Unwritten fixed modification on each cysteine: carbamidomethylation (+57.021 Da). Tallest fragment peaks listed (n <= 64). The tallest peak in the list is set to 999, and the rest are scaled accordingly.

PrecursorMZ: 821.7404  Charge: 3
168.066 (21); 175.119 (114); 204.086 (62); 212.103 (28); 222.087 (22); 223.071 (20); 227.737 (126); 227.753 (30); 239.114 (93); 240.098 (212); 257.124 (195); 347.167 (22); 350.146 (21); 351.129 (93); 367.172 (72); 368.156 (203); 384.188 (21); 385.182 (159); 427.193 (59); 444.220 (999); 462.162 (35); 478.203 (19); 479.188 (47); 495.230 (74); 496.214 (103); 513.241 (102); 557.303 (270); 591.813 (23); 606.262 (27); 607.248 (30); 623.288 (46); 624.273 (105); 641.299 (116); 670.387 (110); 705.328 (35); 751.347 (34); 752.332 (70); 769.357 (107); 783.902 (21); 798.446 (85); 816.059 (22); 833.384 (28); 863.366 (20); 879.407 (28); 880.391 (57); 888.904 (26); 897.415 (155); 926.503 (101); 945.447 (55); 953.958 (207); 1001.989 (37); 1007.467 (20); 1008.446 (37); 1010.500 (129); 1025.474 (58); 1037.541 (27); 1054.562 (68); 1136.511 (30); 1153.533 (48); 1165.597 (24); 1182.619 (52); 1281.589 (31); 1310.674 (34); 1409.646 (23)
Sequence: QQQQQQQQQQQQQQILPGDR, 0.99
Precursor error: -0.7 ppm
Bond coverage: 17 of 19
Measured neutral mass: 2462.199 Da
Peptide ends: one end was not made by the enzyme
Residues whose order the peaks leave open: G18-D19
Peak identities:
ion	m/z
y1	175.119
y3	347.167
y4	444.220
y5	557.303
y6	670.387
y7	798.446
y8	926.503
y9	1054.562
y10	1182.619
y10++	591.813
y11	1310.674
y13++	783.902
b2	257.124
b3	385.182
b4	513.241
b5	641.299
b6	769.357
b7	897.415
b8	1025.474
b9	1153.533
b10	1281.589
b11	1409.646
y4-NH3	427.193
y9-NH3	1037.541
y10-NH3	1165.597
b2-H2O	239.114
b2-NH3	240.098
b3-H2O	367.172
b3-NH3	368.156
b4-H2O	495.230
b4-NH3	496.214
b5-H2O	623.288
b5-NH3	624.273
b6-H2O	751.347
b6-NH3	752.332
b7-H2O	879.407
b7-NH3	880.391
b8-H2O	1007.467
b8-NH3	1008.446
b9-NH3	1136.511
precursor-NH3+++	816.059

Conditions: Digest: trypsin. Spectra were acquired by HCD fragmentation.